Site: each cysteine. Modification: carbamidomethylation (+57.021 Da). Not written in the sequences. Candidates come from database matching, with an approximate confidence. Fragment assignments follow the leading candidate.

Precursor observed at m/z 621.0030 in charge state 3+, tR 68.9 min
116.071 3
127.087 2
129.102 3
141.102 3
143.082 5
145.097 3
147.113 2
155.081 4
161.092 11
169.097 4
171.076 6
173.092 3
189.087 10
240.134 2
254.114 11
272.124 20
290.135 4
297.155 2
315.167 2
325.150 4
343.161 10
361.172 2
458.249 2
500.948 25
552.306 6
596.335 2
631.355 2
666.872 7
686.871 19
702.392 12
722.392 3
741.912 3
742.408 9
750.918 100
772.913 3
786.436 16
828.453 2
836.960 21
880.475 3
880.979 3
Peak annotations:
mz,ion
147.113,y1 +K
552.306,y4 +LEY
631.355,y10(2+)
666.872,y11(2+) +A
702.392,y12(2+) +A
750.918,y13(2+) +P
786.436,y14(2+) +A
836.960,y15(2+) +T
880.475,y16(2+) +S
189.087,b2 +TS
290.135,b3 +T
361.172,b4 +A
129.102,y1-H2O
741.912,y13-H2O(2+)
742.408,y13-NH3(2+)
828.453,y15-NH3(2+)
171.076,b2-H2O
272.124,b3-H2O
343.161,b4-H2O
161.092,a2
141.102,internal-AP-CO
143.082,internal-AA
145.097,internal-TA-CO
155.081,internal-TA-H2O
169.097,internal-AP
173.092,internal-TA
240.134,internal-APA
880.979,y16(2+) M+1
Matches:
  TSTAPAASPNVRRLEYK - almost certain, 99%
Mods: none; Elemental formula: C80H133N25O26; Monoisotopic mass: 1859.9854 Da; Precursor error: +1.0 ppm; Share of listed intensity explained: 78%; Bonds covered: 9 of 16; Protein match: Pyruvate carboxylase, mitochondrial (PC, P11498); Taxon: Homo sapiens

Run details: The sample is from Homo sapiens. Sample details: method: Q Exactive, LC-MS/MS. Proteins were subjected to digestion with trypsin. The fragmentation method was HCD.